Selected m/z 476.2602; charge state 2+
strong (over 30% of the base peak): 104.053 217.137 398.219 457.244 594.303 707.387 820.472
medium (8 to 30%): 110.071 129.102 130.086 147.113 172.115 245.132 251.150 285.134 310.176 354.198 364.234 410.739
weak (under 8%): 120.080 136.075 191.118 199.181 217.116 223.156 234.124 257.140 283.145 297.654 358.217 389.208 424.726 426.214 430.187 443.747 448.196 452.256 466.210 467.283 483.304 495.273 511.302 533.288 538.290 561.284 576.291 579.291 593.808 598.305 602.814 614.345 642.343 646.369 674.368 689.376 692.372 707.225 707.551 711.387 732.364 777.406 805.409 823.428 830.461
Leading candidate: MLLHFYK
Conf.: 0.99
Modified residues: none; Formula: C47H70N10O9S; Calculated monoisotopic mass: 950.5048 Da; Species: Akkermansia muciniphila; Residues the ladder does not order: none
Peak identities: [(147.113, "y1"), (310.176, "y2"), (457.244, "y3"), (594.303, "y4"), (297.654, "y4²⁺"), (707.387, "y5"), (354.198, "y5²⁺"), (820.472, "y6"), (410.739, "y6²⁺"), (245.132, "b2"), (358.217, "b3"), (495.273, "b4"), (642.343, "b5"), (805.409, "b6"), (129.102, "y1-H2O"), (130.086, "y1-NH3"), (576.291, "y4-H2O"), (217.137, "a2"), (467.283, "a4"), (614.345, "a5"), (223.156, "internal-LH-CO"), (251.150, "internal-LH"), (257.140, "internal-HF-CO"), (285.134, "internal-HF"), (364.234, "internal-LLH"), (398.219, "internal-LHF"), (448.196, "internal-HFY"), (511.302, "internal-LLHF"), (561.284, "internal-LHFY"), (104.053, "imm M"), (110.071, "imm H"), (120.080, "imm F"), (136.075, "imm Y")]

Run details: This one is from Akkermansia muciniphila ATCC BAA-835. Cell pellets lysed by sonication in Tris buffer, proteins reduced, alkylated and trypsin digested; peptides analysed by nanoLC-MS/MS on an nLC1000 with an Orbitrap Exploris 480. Experimental condition: strain: MucT (ATCC BAA-835); material: cells; medium: basal medium; treatment: vehicle control; time: 12 h. Proteolytic enzyme: trypsin. Fragmentation was carried out by HCD, with Orbitrap Exploris 480 as the instrument.